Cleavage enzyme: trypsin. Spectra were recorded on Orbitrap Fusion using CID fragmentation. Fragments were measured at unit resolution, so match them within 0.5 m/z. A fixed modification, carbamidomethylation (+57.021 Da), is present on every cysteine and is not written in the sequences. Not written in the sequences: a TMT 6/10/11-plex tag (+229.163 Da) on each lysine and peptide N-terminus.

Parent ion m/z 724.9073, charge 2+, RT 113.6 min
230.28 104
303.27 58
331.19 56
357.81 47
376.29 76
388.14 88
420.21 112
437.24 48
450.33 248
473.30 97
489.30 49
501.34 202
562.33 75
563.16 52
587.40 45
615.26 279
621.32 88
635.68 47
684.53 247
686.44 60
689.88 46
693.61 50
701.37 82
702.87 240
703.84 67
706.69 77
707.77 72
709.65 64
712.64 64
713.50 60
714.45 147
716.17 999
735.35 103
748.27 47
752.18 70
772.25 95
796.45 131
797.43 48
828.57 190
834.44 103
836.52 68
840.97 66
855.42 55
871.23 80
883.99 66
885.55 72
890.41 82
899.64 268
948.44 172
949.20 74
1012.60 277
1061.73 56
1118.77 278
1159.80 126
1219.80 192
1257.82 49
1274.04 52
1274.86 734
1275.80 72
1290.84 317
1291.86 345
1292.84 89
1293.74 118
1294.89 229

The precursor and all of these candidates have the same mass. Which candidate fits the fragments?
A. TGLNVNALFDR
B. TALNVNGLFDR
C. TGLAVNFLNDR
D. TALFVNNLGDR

Answer: A
Matched b and y ions by option: 17 for A, 7 for B, 8 for C and 4 for D.

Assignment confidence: almost certain, 99%
Peak identities: a1 = 303.27; b1 = 331.19; b2 = 388.14; y3-NH3 = 420.21; y3 = 437.24; a3 = 473.30; b3 = 501.34; a4 = 587.40; b4 = 615.26; y5 = 621.32; a5 = 686.44; b5 = 714.45; p-H2O++ = 716.17; y6 = 735.35; b6 = 828.57; y7 = 834.44; b7 = 899.64; y8 = 948.44; b8 = 1012.60; y9 = 1061.73; y10 = 1118.77; b9 = 1159.80; b10-NH3 = 1257.82; b10 = 1274.86; b10 13C = 1275.80